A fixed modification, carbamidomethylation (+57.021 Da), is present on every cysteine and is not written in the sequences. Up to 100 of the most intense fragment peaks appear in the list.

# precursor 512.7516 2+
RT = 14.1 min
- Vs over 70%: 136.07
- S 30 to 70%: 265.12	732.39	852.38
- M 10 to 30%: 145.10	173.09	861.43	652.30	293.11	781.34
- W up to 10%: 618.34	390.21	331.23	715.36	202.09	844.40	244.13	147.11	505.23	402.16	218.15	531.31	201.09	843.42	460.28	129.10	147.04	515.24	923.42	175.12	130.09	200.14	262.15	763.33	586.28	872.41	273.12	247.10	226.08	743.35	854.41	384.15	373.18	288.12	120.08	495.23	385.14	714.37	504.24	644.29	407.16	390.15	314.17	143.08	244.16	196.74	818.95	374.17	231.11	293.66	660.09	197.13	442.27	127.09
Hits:
1) YENSAELAK, almost certain, 99%
PTMs: none; Molecular formula: C44H69N11O17; Theoretical neutral mass: 1023.4873 Da; Intensity explained: 68%; Bond coverage: 8 of 8; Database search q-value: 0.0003; Organism: Caenorhabditis elegans; Observed mass: 1023.489 Da
Marked peaks:
147.11: y1
218.15: y2
331.23: y3
460.28: y4
531.31: y5
618.34: y6
732.39: y7
861.43: y8
293.11: b2
407.16: b3
129.10: y1-18
130.09: y1-17
200.14: y2-18
442.27: y4-18
714.37: y7-18
715.36: y7-17
843.42: y8-18
844.40: y8-17
265.12: a2
504.24: p-17(2+)
173.09: internal AE-28
201.09: internal AE
273.12: internal NSA
288.12: internal SAE
314.17: internal AEL
402.16: internal ENSA
136.07: imm Y

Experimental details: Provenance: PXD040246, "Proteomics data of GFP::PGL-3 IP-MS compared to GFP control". Derived from Caenorhabditis elegans. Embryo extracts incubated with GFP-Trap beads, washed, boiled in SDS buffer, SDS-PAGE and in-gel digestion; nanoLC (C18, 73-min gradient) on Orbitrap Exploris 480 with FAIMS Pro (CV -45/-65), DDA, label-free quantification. Experimental condition: material: embryos; treatment: heat stress (26 °C); extract: GFP-Trap immunoprecipitation. Peptides were generated by digestion with trypsin. Precursors were fragmented using HCD; instrument: Orbitrap Exploris 480.